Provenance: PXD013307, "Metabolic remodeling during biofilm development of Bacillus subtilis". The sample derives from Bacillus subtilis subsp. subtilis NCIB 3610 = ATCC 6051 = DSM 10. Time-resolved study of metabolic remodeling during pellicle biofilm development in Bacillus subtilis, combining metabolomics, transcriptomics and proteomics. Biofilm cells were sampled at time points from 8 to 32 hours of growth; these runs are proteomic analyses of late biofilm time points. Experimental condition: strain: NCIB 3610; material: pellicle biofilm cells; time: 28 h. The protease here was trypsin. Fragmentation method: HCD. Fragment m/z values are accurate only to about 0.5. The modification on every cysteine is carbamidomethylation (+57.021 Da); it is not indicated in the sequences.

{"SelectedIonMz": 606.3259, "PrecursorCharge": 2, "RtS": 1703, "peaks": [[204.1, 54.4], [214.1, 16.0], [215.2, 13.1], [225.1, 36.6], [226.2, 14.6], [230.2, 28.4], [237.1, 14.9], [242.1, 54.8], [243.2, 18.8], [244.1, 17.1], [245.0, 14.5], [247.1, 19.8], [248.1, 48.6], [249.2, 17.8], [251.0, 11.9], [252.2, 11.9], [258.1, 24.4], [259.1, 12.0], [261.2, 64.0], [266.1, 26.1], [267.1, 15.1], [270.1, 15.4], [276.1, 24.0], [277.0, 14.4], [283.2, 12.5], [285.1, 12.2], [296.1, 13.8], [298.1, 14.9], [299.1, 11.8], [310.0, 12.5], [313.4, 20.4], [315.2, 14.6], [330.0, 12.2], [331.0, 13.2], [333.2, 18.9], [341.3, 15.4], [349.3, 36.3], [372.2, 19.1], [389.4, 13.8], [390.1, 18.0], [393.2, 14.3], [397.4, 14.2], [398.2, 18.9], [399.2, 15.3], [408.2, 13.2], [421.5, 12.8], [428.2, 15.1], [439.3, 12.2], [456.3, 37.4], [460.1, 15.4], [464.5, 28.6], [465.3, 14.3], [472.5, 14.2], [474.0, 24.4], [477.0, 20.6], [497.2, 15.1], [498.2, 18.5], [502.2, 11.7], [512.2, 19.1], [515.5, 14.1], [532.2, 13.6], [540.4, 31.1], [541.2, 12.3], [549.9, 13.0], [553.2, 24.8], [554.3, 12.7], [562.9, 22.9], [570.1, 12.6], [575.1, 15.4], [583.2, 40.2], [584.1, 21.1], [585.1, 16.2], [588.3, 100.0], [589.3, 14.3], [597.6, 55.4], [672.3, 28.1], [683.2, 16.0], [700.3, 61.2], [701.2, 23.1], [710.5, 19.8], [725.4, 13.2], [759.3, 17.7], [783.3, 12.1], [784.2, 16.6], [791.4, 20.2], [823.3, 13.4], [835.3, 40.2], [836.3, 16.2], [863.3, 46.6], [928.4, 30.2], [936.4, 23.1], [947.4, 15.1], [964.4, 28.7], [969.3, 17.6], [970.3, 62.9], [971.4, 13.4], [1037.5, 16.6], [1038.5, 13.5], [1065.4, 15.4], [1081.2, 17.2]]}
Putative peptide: RLGEPFYTTK
Conf.: 0.98
Modified residues: none
Molecular formula: C56H86N14O16
Calculated mass: 1210.6346 Da
Cleavages seen: 7 of 9
Protein match: Sporulation kinase E (kinE, O31661)
Position in protein: 678-687
Taxon: Bacillus subtilis
Fragment assignments:
242.1  a2
248.1  y2
270.1  b2
310.0  b3-17
349.3  y3
428.2  a4
456.3  b4
512.2  y4
553.2  b5
597.6  parent-18^2+
700.3  b6
701.2  b6 isotope
863.3  b7
947.4  b8-17
964.4  b8
1065.4  b9